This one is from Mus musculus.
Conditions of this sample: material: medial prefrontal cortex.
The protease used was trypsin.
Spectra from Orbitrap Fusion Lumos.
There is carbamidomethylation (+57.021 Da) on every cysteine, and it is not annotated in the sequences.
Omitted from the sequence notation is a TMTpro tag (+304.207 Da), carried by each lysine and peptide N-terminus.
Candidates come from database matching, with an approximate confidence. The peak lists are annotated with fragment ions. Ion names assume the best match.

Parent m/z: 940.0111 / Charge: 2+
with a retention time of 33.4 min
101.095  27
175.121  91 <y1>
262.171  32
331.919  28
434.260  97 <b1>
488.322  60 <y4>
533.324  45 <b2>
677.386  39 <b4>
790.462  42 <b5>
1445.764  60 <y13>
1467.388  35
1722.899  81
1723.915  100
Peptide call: EVGSISEQQELTVR
Posterior probability: 0.90
Modifications: only the fixed ones
Chemical formula: C73[13C]7H136N20[15N]2O29
Monoisotopic mass: 1878.0019 Da
Error: +3.1 ppm
From protein: Golgin subfamily A member 4 (Golga4, Q91VW5)
Position in protein: 755-768
Taxon: Mus musculus
Measured neutral mass: 1878.008 Da